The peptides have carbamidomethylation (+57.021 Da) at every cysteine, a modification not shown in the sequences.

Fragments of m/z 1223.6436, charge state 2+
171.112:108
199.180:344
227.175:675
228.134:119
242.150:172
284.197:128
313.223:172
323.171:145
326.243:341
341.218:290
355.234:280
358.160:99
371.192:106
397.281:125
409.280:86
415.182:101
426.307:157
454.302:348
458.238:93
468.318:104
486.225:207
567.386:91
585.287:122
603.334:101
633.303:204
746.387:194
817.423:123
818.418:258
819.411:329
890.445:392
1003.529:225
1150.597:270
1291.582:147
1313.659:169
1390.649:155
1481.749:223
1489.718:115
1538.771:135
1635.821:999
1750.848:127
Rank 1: IIVAGLEDPGPAYFIASEEEVVK
Reliability: 99%
Precursor mass error: +1.9 ppm | Matched intensity: 79% | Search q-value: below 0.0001 | Observed mass: 2445.273 Da | Residues the ladder does not order: P11-A12, S17-E18, E19-K23
Fragment annotation: [(171.112, "int. VA"), (199.180, "a2"), (227.175, "b2"), (228.134, "int. VAG"), (242.150, "int. AGL"), (284.197, "int. IVA"), (323.171, "int. PGPA"), (326.243, "b3"), (341.218, "int. IVAG"), (358.160, "int. LED"), (371.192, "int. AGLE"), (397.281, "b4"), (415.182, "int. GLED"), (426.307, "a5"), (454.302, "b5"), (567.386, "b6"), (603.334, "y5"), (633.303, "int. PGPAYF"), (818.418, "y15 2+"), (819.411, "y7"), (890.445, "y8"), (1003.529, "y9"), (1150.597, "y10"), (1313.659, "y11"), (1481.749, "y13"), (1538.771, "y14"), (1635.821, "y15"), (1750.848, "y16")]

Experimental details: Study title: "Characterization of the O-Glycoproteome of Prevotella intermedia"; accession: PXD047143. Sampled organism(s): Prevotella intermedia ATCC 25611 = DSM 20706. Conditions of this sample: strain: ATCC 25611. The digest was prepared with trypsin. The instrument used was Orbitrap Fusion Lumos.